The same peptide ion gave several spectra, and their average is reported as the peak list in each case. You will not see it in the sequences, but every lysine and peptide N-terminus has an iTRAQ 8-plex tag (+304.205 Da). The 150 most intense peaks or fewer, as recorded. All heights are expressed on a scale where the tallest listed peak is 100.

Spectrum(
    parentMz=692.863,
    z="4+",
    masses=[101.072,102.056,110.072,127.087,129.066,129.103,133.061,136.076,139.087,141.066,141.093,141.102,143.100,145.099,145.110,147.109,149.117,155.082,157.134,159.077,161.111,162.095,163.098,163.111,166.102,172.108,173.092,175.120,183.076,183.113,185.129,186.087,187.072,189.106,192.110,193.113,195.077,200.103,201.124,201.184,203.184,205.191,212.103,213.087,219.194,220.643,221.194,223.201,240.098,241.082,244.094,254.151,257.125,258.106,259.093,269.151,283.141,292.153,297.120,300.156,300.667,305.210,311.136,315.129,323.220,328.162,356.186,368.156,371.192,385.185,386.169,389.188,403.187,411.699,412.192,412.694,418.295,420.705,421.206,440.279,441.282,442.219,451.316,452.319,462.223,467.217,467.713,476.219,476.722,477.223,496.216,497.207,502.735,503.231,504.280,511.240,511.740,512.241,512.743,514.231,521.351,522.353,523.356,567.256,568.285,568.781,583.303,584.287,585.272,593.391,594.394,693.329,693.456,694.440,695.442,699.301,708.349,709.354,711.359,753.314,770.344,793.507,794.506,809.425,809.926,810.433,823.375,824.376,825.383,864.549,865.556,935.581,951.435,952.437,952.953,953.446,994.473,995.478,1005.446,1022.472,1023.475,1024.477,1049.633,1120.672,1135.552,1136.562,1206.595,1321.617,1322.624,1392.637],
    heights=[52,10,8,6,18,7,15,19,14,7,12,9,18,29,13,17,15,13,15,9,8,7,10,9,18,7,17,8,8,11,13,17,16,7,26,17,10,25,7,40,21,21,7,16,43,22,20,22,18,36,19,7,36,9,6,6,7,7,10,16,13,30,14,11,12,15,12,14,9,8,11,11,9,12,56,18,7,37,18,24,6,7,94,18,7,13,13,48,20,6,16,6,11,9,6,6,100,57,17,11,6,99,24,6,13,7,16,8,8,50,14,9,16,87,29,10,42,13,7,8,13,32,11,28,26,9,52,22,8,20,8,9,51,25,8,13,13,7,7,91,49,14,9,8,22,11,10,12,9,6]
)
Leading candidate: Q(pyro)EYDQALADAQQANAAVTAAK (confidence 99%)
PTMs: cyclisation to pyroglutamate on Q1
Intensity explained: 39%
Protein: Multidrug efflux pump subunit AcrA (acrA, P0AE06)
Fragment ions:
101.072,immonium Q
102.056,immonium E
136.076,immonium Y
257.125,int. ANA
258.106,int. ADA
300.156,int. LAD
305.210,whole tag
315.129,int. DQA
328.162,int. AQQ
371.192,int. ALAD
385.185,int. QANA
386.169,int. ADAQ
451.316,y1
452.319,y1 13C
522.353,y2
523.356,y2 13C
593.391,y3
594.394,y3 13C
708.349,b3
709.354,b3 13C
793.507,y5
794.506,y5 13C
823.375,b4
824.376,b4 13C
825.383,b4 13C2
864.549,y6
865.556,y6 13C
935.581,y7
951.435,b5
952.437,b5 13C
953.446,b5 13C2
994.473,a6
995.478,a6 13C
1005.446,b6-17
1022.472,b6
1023.475,b6 13C
1024.477,b6 13C2
1049.633,y8
1120.672,y9
1135.552,b7
1136.562,b7 13C
1206.595,b8
1321.617,b9
1322.624,b9 13C

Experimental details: Organism: Escherichia coli. The fragmentation method was HCD.